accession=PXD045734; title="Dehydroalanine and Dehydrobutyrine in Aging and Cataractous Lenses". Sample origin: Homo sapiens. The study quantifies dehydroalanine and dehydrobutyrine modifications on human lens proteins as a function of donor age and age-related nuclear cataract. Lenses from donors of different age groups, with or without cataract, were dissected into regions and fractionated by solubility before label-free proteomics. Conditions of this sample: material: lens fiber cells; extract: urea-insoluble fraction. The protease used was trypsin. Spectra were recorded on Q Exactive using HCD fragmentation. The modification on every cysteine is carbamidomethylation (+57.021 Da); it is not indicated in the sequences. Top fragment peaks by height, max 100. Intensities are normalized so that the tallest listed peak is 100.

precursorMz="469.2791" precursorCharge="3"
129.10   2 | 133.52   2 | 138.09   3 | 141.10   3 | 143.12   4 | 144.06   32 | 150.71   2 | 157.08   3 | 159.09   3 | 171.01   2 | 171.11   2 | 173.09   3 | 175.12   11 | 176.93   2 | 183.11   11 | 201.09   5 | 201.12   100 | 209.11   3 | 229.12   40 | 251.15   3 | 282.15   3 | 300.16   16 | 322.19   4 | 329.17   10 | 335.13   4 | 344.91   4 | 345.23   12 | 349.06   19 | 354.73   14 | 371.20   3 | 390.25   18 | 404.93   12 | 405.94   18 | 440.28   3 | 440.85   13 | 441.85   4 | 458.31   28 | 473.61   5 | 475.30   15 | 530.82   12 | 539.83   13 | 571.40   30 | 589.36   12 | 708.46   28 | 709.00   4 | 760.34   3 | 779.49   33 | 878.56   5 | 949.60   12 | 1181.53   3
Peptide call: DLVEAVAHILGIR
ID confidence: 0.99
Calculated monoisotopic mass: 1404.8089 Da
Precursor error: +4.7 ppm
Matched intensity: 72%
Bond coverage: 10 of 12
Protein's organism: Homo sapiens
Order not fixed by the main ion series: D1-L2, G11-I12
Explained peaks:
* 143.12 = int AV-CO
* 171.11 = int AV
* 173.09 = int EA-CO
* 175.12 = y1
* 201.09 = int EA
* 201.12 = a2
* 209.11 = int AH
* 229.12 = b2
* 251.15 = int HI
* 282.15 = int VEA-H2O
* 300.16 = int VEA
* 322.19 = int AHI
* 345.23 = y3
* 354.73 = y6²⁺
* 371.20 = int EAVA
* 390.25 = y7²⁺
* 458.31 = y4
* 475.30 = y9²⁺
* 530.82 = y10-H2O²⁺
* 539.83 = y10²⁺
* 571.40 = y5
* 589.36 = y11²⁺
* 708.46 = y6
* 779.49 = y7
* 878.56 = y8
* 949.60 = y9